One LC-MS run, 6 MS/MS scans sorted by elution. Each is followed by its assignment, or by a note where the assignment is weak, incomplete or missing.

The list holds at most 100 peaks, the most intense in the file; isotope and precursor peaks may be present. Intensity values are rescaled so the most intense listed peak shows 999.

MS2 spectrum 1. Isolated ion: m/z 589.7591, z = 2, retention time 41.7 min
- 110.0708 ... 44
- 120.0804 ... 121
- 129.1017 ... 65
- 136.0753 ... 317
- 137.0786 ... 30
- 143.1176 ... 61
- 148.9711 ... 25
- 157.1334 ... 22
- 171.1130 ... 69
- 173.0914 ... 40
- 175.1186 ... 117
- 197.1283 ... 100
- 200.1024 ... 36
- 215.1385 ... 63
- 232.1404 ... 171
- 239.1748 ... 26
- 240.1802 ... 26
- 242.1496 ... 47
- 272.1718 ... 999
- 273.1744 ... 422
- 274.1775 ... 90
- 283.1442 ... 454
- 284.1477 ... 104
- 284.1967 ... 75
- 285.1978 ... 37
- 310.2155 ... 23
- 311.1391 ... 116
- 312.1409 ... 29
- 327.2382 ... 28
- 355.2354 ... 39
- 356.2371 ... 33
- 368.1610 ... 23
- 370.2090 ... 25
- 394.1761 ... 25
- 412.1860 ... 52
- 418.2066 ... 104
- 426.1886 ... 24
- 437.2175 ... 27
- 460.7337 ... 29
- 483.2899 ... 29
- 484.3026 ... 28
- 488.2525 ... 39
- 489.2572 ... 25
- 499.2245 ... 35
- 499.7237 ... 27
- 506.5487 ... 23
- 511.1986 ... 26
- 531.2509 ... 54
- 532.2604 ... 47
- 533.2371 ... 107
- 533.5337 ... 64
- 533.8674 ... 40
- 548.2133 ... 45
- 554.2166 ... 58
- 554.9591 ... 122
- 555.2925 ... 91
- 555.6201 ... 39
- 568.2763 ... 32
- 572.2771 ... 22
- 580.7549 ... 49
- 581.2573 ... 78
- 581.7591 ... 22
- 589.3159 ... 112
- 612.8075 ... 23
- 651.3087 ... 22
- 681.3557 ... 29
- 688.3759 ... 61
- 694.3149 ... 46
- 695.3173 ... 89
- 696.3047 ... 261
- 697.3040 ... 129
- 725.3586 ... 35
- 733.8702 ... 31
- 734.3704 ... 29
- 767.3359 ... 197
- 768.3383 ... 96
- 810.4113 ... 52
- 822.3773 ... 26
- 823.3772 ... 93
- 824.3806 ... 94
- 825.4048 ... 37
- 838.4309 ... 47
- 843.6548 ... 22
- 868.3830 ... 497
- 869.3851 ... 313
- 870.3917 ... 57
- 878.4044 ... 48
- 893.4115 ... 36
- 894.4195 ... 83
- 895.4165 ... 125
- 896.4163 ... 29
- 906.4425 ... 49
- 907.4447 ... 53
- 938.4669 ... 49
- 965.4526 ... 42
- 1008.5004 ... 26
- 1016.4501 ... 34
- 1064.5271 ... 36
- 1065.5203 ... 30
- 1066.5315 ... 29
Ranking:
* YFTAYDAN(+0.98)GR (high)
Mass error: -0.3 ppm
Marked peaks: immonium F (120.0804), immonium Y (136.0753), immonium Y isotope (137.0786), y1 (175.1186), y2 (232.1404), a2 (283.1442), a2 isotope (284.1477), b2 (311.1391), b2 isotope (312.1409), b3-H2O (394.1761), b3 (412.1860), y4 (418.2066), y8-NH3++ (426.1886), y9-H2O++ (499.2245), y9-H2O++ isotope (499.7237), y5 (533.2371), precursor-H2O++ (580.7549), precursor-NH3++ (581.2573), precursor-NH3++ isotope (581.7591), y6 (696.3047), y6 isotope (697.3040), y7 (767.3359), y7 isotope (768.3383), y8 (868.3830), y8 isotope (869.3851), y8 2nd isotope (870.3917)

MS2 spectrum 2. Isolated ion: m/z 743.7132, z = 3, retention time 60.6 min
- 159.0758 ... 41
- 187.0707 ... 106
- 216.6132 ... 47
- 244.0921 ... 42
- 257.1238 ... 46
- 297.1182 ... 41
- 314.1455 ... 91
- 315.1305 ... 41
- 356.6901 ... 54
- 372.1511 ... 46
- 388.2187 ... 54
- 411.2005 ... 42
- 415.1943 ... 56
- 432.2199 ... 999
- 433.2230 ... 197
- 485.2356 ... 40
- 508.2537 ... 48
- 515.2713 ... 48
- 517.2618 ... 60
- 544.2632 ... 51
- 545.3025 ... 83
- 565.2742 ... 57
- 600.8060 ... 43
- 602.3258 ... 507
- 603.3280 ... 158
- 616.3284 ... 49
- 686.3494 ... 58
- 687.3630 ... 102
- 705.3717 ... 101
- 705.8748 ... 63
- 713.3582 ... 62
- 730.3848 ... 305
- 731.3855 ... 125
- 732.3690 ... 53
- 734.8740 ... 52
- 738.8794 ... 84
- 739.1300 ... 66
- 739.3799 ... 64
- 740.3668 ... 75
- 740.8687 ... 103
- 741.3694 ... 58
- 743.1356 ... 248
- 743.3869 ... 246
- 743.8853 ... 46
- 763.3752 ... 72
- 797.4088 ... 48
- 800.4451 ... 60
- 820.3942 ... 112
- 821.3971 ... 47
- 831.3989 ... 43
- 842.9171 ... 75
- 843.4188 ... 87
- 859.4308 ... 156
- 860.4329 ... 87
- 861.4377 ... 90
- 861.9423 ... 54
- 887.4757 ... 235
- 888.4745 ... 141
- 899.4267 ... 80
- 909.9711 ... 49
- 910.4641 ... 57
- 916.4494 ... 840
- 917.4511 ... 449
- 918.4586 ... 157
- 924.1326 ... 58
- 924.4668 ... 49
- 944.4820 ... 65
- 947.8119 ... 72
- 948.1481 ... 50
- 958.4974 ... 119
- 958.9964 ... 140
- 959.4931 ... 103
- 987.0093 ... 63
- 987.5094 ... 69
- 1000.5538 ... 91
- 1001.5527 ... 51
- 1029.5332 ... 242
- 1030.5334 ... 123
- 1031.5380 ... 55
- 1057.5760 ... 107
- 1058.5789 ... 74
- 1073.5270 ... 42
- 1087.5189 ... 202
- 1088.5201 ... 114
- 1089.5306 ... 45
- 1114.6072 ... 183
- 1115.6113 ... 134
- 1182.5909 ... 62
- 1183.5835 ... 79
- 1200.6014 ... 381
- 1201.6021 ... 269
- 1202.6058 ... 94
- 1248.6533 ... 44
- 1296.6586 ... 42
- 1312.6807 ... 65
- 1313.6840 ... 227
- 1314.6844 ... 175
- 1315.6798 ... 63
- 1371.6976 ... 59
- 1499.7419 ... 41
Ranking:
* GAQGPPGPTGPP(+15.99)GLIGEQGIP(+15.99)GSR (medium)
Marked peaks: TG internal (159.0758), GE internal (187.0707), y4++ (216.6132), b3 (257.1238), b4-NH3 (297.1182), b4 (314.1455), GEQ internal (315.1305), y7-H2O++ (356.6901), GEQG internal (372.1511), b5 (411.2005), y4-NH3 (415.1943), y4 (432.2199), y4 isotope (433.2230), b6 (508.2537), y10++ (515.2713), y5 (545.3025), b7 (565.2742), y6 (602.3258), y6 isotope (603.3280), y14++ (705.3717), y14++ isotope (705.8748), y7-NH3 (713.3582), y7 (730.3848), y7 isotope (731.3855), b9 (763.3752), b10 (820.3942), b10 isotope (821.3971), y8 (859.4308), y8 isotope (860.4329), y18++ (861.4377), y18++ isotope (861.9423), y19++ (909.9711), y9 (916.4494), y9 isotope (917.4511), y9 2nd isotope (918.4586), y20++ (958.4974), y20++ isotope (958.9964), y20++ 2nd isotope (959.4931), y21++ (987.0093), y21++ isotope (987.5094), y10 (1029.5332), y10 isotope (1030.5334), y10 2nd isotope (1031.5380), b13 (1087.5189), b13 isotope (1088.5201), b13 2nd isotope (1089.5306), b14-H2O (1182.5909), b14-NH3 (1183.5835), b14 (1200.6014), b14 isotope (1201.6021), b14 2nd isotope (1202.6058), b15-NH3 (1296.6586), y13 (1312.6807), b15 (1313.6840), b15 isotope (1314.6844), b15 2nd isotope (1315.6798), b17 (1499.7419)

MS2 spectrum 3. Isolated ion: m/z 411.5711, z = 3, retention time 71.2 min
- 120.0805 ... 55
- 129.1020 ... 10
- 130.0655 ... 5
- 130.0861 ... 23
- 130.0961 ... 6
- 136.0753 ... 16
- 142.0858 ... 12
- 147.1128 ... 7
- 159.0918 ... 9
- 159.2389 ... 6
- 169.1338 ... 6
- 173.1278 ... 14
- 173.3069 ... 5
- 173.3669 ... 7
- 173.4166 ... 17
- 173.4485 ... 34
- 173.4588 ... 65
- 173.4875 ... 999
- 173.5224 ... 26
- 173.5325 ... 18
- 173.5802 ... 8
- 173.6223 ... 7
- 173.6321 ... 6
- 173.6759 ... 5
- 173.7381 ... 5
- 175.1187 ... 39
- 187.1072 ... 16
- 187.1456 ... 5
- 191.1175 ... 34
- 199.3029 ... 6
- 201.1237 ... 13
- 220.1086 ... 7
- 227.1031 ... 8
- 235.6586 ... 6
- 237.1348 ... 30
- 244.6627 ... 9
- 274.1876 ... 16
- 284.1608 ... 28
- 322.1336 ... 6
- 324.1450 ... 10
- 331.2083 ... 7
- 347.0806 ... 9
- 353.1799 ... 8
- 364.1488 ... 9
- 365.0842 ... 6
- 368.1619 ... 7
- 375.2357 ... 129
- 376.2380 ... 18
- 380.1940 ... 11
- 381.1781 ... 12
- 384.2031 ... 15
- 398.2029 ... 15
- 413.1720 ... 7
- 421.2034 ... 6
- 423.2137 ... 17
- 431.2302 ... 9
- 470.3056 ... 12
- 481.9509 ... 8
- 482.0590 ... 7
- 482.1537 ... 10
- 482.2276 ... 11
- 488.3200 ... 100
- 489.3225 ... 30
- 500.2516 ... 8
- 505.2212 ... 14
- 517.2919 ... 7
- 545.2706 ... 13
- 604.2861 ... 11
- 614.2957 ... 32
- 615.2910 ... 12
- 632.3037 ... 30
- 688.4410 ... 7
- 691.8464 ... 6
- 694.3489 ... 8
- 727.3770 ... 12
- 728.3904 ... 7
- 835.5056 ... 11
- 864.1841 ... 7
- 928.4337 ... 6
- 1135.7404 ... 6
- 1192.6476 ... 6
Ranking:
* NPK(+58.01)FSILTVR (medium)
Marked peaks: immonium F (120.0805), y1 (175.1187), y4-H2O++ (235.6586), y4++ (244.6627), y2 (274.1876), y3 (375.2357), y3 isotope (376.2380), b3-H2O (380.1940), b3-NH3 (381.1781), b3 (398.2029), PK(+58.01)F internal (431.2302), y4-H2O (470.3056), y4 (488.3200), y4 isotope (489.3225), b4 (545.2706), b5-H2O (614.2957), b5 (632.3037), y6 (688.4410), b6-H2O (727.3770), y7 (835.5056)

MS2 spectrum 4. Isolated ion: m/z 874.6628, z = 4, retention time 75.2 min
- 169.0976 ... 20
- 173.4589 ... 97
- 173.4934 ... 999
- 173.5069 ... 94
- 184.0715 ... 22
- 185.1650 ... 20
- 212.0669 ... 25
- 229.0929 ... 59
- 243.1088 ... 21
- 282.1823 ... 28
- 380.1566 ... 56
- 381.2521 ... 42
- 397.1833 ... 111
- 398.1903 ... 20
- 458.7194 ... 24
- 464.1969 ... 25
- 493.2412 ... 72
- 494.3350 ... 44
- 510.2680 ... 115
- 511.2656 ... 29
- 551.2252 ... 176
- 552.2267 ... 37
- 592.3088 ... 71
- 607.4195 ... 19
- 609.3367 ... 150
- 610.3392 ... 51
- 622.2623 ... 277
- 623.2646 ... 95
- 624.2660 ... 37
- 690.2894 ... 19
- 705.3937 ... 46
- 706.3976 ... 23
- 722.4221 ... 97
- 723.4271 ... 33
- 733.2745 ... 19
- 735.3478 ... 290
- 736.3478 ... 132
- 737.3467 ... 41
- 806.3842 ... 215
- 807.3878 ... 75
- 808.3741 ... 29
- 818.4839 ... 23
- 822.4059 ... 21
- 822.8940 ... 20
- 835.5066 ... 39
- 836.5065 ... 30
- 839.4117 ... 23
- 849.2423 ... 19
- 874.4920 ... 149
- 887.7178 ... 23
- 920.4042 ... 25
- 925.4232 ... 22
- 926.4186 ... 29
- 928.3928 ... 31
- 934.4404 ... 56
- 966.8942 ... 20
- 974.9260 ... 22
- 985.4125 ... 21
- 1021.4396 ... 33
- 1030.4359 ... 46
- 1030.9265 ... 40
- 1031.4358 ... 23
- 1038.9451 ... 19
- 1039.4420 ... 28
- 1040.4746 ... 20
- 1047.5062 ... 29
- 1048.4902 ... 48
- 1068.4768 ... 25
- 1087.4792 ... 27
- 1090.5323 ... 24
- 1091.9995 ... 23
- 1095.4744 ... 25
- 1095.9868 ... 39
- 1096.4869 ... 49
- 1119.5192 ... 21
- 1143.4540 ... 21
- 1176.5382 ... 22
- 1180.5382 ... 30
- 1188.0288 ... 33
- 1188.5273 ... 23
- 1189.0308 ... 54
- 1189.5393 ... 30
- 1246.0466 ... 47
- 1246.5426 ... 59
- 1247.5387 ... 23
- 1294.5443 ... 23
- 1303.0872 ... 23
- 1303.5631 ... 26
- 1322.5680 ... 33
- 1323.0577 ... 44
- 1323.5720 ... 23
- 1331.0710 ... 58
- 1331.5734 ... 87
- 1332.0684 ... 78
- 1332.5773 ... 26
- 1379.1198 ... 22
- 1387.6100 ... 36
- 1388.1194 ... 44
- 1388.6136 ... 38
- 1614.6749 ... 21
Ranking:
* NNPAIVIIGNN(+0.98)GQIQYDHQNDGANQALASC(+58.01)QR (medium)
* NNPAIVIIGN(+0.98)NGQIQYDHQNDGANQALASC(+58.01)QR (very low)
Marked peaks for the leading candidate: PA internal (169.0976), b2-NH3 (212.0669), b2 (229.0929), QN internal (243.1088), PAI internal (282.1823), b4-NH3 (380.1566), PAIV internal (381.2521), b4 (397.1833), b4 isotope (398.1903), y8-H2O++ (458.7194), y3 (464.1969), b5-NH3 (493.2412), PAIVI internal (494.3350), b5 (510.2680), y4 (551.2252), y4 isotope (552.2267), b6-NH3 (592.3088), PAIVII internal (607.4195), b6 (609.3367), b6 isotope (610.3392), y5 (622.2623), y5 isotope (623.2646), y5 2nd isotope (624.2660), b7-NH3 (705.3937), b7-NH3 isotope (706.3976), b7 (722.4221), b7 isotope (723.4271), y6 (735.3478), y6 isotope (736.3478), y6 2nd isotope (737.3467), y7 (806.3842), y7 isotope (807.3878), b8-NH3 (818.4839), b8 (835.5066), b8 isotope (836.5065), y24+++ (887.7178), y25+++ (925.4232), y8 (934.4404), y17++ (974.9260), y18-NH3++ (1030.4359), y18++ (1038.9451), y18++ isotope (1039.4420), y9 (1048.4902), y19++ (1095.4744), y10 (1119.5192), y11 (1176.5382), b22-NH3++ (1180.5382), y21++ (1188.0288), y21++ isotope (1188.5273), y21++ 2nd isotope (1189.0308), y21++ 3rd isotope (1189.5393), y24-NH3++ (1322.5680), y24++ (1331.0710), y24++ isotope (1331.5734), y24++ 2nd isotope (1332.0684), y24++ 3rd isotope (1332.5773), y25++ (1387.6100), y25++ isotope (1388.1194), y25++ 2nd isotope (1388.6136)

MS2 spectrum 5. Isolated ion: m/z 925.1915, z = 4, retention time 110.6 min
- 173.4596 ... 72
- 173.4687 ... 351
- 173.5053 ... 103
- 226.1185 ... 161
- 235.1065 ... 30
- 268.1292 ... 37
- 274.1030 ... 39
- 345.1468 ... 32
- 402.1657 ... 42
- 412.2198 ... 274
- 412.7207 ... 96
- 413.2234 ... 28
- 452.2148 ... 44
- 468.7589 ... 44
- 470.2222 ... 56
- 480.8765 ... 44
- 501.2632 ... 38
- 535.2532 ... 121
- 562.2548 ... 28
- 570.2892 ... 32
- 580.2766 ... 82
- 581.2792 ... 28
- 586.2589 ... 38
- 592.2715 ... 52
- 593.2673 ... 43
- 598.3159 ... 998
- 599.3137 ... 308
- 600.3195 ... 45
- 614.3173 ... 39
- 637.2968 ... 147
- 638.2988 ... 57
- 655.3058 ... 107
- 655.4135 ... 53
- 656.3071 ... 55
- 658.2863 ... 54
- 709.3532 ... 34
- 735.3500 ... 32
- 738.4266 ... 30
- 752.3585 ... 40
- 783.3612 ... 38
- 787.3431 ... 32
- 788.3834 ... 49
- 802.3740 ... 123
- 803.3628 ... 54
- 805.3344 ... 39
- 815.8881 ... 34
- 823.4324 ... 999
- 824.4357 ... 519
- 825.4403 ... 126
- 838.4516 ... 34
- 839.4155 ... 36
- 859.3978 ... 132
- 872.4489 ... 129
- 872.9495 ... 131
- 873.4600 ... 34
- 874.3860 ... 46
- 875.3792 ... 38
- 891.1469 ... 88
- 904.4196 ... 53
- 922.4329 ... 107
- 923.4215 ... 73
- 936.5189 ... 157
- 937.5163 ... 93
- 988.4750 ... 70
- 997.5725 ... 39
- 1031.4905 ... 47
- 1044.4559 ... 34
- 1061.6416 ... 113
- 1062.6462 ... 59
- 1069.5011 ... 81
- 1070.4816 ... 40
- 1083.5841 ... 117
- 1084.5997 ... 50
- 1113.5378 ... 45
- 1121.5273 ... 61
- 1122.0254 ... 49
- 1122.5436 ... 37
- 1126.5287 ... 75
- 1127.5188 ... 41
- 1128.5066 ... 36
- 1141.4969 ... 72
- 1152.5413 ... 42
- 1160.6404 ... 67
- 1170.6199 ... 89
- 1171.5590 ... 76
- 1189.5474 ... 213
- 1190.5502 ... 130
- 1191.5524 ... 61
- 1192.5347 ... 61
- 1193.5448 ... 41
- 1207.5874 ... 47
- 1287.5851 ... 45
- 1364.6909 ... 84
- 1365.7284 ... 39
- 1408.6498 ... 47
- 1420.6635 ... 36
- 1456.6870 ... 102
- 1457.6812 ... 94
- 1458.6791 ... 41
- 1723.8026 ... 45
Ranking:
* TGDAGPVGPP(+15.99)GPP(+15.99)GPP(+15.99)GP(+15.99)PGPPSGGFDFSFLPQPPQEK (very low)
* TGDAGPVGPP(+15.99)GPP(+15.99)GP(+15.99)PGPP(+15.99)GPPSGGFDFSFLPQPPQEK (very low)
* TGDAGPVGPP(+15.99)GPP(+15.99)GP(+15.99)P(+15.99)GPPGPPSGGFDFSFLPQPPQEK (very low)
Too few site-determining ions to place the modification firmly.
Marked peaks for the leading candidate: PQ internal (226.1185), FS internal (235.1065), GPP(+15.99) internal (268.1292), b3 (274.1030), b4 (345.1468), b5 (402.1657), y7++ (412.2198), y7++ isotope (412.7207), y7++ 2nd isotope (413.2234), PPQE internal (452.2148), y8++ (468.7589), y4 (501.2632), PP(+15.99)GPP(+15.99)G internal (535.2532), b7-H2O (580.2766), b7-H2O isotope (581.2792), y5 (598.3159), y5 isotope (599.3137), y5 2nd isotope (600.3195), b8-H2O (637.2968), b8-H2O isotope (638.2988), b8 (655.3058), b8 isotope (656.3071), y6-NH3 (709.3532), b9 (752.3585), y7 (823.4324), y7 isotope (824.4357), y7 2nd isotope (825.4403), b11-H2O (904.4196), b11 (922.4329), y8 (936.5189), y8 isotope (937.5163), y9 (1083.5841), y21++ (1121.5273), y21++ isotope (1122.0254), y10 (1170.6199), b14-H2O (1171.5590), b14 (1189.5474), b14 isotope (1190.5502), b14 2nd isotope (1191.5524), y28-NH3++ (1408.6498), b17 (1456.6870), b17 isotope (1457.6812), b17 2nd isotope (1458.6791), b20 (1723.8026)

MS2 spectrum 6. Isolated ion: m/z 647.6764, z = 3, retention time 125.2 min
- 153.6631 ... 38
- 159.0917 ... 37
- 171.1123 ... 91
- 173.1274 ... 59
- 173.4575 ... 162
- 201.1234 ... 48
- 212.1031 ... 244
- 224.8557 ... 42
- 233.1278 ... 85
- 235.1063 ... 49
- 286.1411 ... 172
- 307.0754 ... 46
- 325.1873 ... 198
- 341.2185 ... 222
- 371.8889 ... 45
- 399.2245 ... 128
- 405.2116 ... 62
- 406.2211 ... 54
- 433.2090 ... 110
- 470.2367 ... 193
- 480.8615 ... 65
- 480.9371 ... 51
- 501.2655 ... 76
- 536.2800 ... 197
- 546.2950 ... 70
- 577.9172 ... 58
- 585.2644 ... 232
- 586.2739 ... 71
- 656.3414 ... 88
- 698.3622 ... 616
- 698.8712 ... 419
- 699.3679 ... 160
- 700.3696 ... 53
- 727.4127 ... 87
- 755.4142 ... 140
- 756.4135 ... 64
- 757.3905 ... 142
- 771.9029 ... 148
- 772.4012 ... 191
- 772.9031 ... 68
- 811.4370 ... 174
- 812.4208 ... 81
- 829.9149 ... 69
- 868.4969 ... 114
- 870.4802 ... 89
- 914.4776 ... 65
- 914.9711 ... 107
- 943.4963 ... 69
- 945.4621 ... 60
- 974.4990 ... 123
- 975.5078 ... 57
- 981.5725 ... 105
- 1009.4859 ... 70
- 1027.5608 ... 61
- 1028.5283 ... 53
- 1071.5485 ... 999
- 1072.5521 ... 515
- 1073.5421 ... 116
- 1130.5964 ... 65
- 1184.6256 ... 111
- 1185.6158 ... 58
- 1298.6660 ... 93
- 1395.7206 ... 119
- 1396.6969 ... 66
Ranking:
* VTTVGEDWAILVWEPPK isolated at M+1 (fairly high)
Marked peaks: immonium W (159.0917), y3++ (171.1123), a2 (173.1274), b2 (201.1234), y3 (341.2185), y5 (656.3414), y6 (755.4142), y6 isotope (756.4135), y7 (868.4969), y8 (981.5725)

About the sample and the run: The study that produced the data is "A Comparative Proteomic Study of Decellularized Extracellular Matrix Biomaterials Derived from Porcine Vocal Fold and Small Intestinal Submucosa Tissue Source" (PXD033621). Sample from Sus scrofa. Enzymatic digestion was performed using trypsin. Mass spectrometer: Orbitrap Fusion.